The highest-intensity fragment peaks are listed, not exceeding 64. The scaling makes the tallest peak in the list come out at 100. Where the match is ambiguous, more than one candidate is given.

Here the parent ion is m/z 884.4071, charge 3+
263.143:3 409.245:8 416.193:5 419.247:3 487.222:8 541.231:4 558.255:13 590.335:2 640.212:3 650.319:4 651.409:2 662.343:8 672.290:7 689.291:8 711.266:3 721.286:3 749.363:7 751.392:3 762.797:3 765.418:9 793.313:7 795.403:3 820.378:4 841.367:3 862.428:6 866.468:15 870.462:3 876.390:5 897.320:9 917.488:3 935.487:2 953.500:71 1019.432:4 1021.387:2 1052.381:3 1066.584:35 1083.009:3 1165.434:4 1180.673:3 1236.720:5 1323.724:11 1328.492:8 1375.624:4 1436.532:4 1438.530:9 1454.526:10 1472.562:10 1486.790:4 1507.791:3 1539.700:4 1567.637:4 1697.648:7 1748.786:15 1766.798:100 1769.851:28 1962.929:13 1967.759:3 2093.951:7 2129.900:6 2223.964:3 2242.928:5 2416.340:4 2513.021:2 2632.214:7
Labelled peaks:
409.245 y3
765.418 y6
866.468 y7
953.500 y8
1066.584 y9
590.335 y10 2+
1323.724 y12
1486.790 y13
1962.929 y17
2093.951 y18
1083.009 y19 2+
487.222 b5
558.255 b6
689.291 b7
1165.434 b11
1328.492 b12
1472.562 b14
2129.900 b20
2242.928 b21
935.487 y8-H2O
541.231 b6-NH3
1454.526 b14-H2O
1567.637 b15-H2O
263.143 int. VY
Peptide matches:
  SNVDAAMC[Carbamidomethyl]SDNYSGLLSTDQIVYK (confidence 99%)
PTMs: carbamidomethylation on C8
Chemical formula: C111H175N29O42S2
Theoretical neutral mass: 2650.1891 Da
Share of listed intensity explained: 47%
Cleavages seen: 12 of 23
Stretches of unproven order: S1-A5, C8-N11, S13-G14, D19-Q20, V22-K24

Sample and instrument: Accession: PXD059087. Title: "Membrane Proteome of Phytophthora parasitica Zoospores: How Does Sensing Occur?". This one is from Phytophthora nicotianae. Proteolysis: trypsin. MS/MS acquired on timsTOF Pro.